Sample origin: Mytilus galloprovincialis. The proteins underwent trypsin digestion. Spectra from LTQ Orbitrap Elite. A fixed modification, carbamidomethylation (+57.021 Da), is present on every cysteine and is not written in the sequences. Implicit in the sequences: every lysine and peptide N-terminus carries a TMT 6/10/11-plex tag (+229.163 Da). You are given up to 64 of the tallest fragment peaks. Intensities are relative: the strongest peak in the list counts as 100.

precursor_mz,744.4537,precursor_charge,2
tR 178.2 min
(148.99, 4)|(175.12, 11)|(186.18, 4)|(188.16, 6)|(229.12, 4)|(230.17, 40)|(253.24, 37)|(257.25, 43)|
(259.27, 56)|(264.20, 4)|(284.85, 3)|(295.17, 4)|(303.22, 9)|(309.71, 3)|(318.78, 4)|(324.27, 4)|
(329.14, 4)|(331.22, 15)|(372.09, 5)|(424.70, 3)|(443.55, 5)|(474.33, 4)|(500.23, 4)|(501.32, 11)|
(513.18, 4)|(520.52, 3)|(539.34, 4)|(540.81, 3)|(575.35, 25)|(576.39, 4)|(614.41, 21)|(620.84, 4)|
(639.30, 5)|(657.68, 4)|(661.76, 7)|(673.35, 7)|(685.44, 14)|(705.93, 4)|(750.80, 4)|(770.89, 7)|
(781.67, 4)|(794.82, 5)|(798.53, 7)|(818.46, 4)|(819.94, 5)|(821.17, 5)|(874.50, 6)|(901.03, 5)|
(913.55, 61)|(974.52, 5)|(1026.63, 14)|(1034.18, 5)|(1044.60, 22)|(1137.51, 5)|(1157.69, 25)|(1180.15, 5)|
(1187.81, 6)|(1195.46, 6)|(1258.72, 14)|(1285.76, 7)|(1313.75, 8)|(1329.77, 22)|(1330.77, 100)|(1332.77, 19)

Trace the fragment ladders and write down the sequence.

Converting the precursor at m/z 744.4537 (2+) to neutral mass gives 1486.893 Da.

The y-ion series, read from the C-terminus, with a start of 19.018 (water plus a proton):
y1 175.12: +156.10 = R
y? 575.35: +400.23 = an unread stretch
y? 874.50: +299.15 = possibly L/I + W (order not shown)
y? 1044.60: +170.10 = possibly A + V, or G + L/I (order not shown)
y? 1157.69: +113.09 = L/I
Between the last y ion and the whole peptide (MH+): 330.21 = T with the terminal +229.16

The b series goes from the N-terminus, and its starting value is a proton (1.007):
b1 331.22: +330.21 = T with the terminal +229.16
b3 501.32: +170.10 = possibly A + V, or G + L/I (order not shown)
b4 614.41: +113.09 = L/I
b5 685.44: +71.03 = A
b6 798.53: +113.09 = L/I
b7 913.55: +115.02 = D
b8 1026.63: +113.08 = L/I

b 501.32 plus y 1044.60 differs from the neutral mass plus two protons by 57.01 = G
b 1026.63 plus y 175.12 differs from the neutral mass plus two protons by 287.16 = possibly M + R (order not shown)

What the steps support is TLGLALDL[287.16]R; they leave the rest open. L is written for L/I.

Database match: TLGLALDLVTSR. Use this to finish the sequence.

287.16: VTS, 287.148 by calculation
Whole peptide: calculated 1486.892 Da, measured 1486.893.

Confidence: near certain
Ions assigned:
b7	913.55
tag ion	230.17
y11	1157.69
y5	575.35
y10	1044.60
b4	614.41
b1	331.22
b8	1026.63
b5	685.44
y1	175.12
b3	501.32
a1	303.22
y6-NH3	673.35
b6	798.53
y8	874.50